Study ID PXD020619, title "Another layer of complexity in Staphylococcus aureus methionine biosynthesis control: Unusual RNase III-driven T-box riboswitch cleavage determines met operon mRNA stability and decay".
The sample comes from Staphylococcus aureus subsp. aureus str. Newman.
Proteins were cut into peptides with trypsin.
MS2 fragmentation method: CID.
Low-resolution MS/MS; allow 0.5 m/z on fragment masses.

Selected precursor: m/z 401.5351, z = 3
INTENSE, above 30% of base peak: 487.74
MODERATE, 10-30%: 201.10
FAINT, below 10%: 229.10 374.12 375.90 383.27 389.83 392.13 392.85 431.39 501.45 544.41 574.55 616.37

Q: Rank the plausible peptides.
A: DIYEK[+8.0142]DFEK[+8.0142]
Confidence in the match: secure, 99%

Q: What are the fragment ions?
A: 201.10 a2; 229.10 b2; 487.74 y7 2+

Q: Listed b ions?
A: b2.